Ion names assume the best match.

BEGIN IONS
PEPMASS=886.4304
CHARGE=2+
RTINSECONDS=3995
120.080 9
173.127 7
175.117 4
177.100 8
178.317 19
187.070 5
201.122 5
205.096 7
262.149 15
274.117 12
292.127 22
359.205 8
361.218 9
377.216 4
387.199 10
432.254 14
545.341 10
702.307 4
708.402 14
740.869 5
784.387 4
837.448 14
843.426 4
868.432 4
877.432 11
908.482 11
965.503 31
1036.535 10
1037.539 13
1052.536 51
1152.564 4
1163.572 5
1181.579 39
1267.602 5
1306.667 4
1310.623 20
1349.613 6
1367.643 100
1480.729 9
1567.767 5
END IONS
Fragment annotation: 175.117 -> y1, 262.149 -> y2, 361.218 -> y3, 432.254 -> y4, 545.341 -> y5, 708.402 -> y6, 837.448 -> y7, 908.482 -> y8, 965.503 -> y9, 1052.536 -> y10, 1181.579 -> y11, 1310.623 -> y12, 1367.643 -> y13, 1480.729 -> y14, 740.869 -> y14^2, 1567.767 -> y15, 784.387 -> y15^2, 205.096 -> b2, 292.127 -> b3, 1163.572 -> y11-H2O, 274.117 -> b3-H2O, 387.199 -> b4-H2O, 702.307 -> b7-H2O, 177.100 -> a2, 877.432 -> p-H2O^2, 173.127 -> internal SI-CO, 187.070 -> internal GE, 201.122 -> internal SI, 120.080 -> imm F
Possible sequences:
#1 GFSIGEESGAEYLAVSR (99%)
Monoisotopic mass: 1770.8424 Da
Mass error: +2.1 ppm
Cleavages seen: 15 of 16
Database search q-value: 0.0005
Neutral mass: 1770.846 Da
Order not shown by the fragments: G1-F2

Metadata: Species in the dataset: Yarrowia lipolytica and Rhodotorula toruloides. The sample: strain: IFO0880; material: cells; method: label-free data-dependent acquisition, Orbitrap Fusion Lumos. Proteins were proteolysed with trypsin. MS2 fragmentation method: HCD.